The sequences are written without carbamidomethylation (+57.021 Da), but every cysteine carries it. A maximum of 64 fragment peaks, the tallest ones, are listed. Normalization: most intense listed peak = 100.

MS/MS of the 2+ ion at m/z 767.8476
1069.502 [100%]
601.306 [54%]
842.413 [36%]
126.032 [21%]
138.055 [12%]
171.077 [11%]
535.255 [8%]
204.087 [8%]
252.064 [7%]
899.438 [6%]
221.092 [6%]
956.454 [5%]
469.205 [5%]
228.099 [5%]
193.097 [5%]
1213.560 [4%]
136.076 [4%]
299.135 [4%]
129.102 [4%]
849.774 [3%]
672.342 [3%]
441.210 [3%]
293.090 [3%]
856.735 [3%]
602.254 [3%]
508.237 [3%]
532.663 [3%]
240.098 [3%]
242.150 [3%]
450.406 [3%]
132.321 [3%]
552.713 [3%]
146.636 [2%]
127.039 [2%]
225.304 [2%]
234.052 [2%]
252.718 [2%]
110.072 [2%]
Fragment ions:
136.08 imm(Y)
171.08 internal P(+15.99)G
193.10 a2
221.09 b2
228.10 internal P(+15.99)GG
299.14 internal GP(+15.99)GA
469.21 internal P(+15.99)GGP(+15.99)GA
535.26 y13^2
601.31 y7
672.34 y8
842.41 y10
899.44 y11
956.45 y12
1069.50 y13
1213.56 y15
Ranking: {"GYTGSP(+15.99)GGP(+15.99)GAP(+15.99)GGAGAR": 0.40}
Observed mass: 1533.681 Da

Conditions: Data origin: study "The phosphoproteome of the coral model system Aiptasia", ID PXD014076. The sample is from Exaiptasia diaphana. Sample conditions: material: whole anemones; extract: TiO2 phosphopeptide enrichment after high pH fractionation. Proteins were subjected to digestion with trypsin. Processing: isotope clusters collapsed and converted to charge 1; other peaks left as measured.